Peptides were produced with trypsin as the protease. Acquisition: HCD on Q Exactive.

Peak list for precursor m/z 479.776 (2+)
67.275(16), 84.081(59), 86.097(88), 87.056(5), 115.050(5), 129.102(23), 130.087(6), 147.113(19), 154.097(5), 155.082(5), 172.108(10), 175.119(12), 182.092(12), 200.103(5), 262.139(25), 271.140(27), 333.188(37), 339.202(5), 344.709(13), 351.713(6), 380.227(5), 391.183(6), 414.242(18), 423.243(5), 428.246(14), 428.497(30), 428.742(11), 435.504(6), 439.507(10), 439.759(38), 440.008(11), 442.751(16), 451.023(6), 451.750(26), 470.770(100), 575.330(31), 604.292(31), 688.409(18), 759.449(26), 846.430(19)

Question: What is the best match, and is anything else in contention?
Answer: QAALK[GG]SAR - 99%

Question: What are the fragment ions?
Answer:
175.119 y1
333.188 y3
575.330 y4
688.409 y5
344.709 y5^2+
759.449 y6
380.227 y6^2+
200.103 b2
271.140 b3
182.092 b2-H2O
172.108 a2
470.770 parent-H2O^2+
86.097 immonium L/I

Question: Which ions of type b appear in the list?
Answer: b2 and b3.

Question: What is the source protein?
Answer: Procollagen galactosyltransferase 1 (Colgalt1, Q8K297), residues 143 to 150.

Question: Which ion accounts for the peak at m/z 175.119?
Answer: m/z 175.119 represents y1, namely the last residue (R), charge 1+.

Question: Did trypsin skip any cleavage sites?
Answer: No, none.